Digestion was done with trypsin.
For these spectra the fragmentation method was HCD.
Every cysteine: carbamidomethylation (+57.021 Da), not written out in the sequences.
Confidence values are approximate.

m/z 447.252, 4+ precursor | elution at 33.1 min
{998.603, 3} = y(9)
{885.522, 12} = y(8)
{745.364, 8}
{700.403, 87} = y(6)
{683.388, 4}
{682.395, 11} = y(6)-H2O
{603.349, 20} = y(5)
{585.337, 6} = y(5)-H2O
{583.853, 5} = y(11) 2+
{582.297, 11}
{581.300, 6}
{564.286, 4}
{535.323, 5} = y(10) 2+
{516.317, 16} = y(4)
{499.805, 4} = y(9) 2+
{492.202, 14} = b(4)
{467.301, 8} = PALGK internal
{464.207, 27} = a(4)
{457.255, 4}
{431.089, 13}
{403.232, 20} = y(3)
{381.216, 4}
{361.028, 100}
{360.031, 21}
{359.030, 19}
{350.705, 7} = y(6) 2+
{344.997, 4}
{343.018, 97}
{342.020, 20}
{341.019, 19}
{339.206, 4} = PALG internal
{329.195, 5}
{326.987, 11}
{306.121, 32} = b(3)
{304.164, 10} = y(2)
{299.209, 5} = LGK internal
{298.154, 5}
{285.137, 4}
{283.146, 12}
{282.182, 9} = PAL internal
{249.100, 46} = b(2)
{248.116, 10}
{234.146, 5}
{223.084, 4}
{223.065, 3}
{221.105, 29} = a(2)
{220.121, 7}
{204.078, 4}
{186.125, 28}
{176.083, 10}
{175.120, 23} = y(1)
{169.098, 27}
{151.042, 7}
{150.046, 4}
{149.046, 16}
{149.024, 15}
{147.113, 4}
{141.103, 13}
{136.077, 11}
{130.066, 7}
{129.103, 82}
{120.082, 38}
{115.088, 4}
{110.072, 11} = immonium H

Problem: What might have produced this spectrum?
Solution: {"(-17.03)-QHGWKPALGKPSLVER": 0.99}

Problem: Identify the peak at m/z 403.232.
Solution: What appears at m/z 403.232 is y(3), namely the last 3 residues (VER), charge 1+.

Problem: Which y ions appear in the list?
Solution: y1, y2, y3, y4, y5, y6, y8, y9, y10 and y11.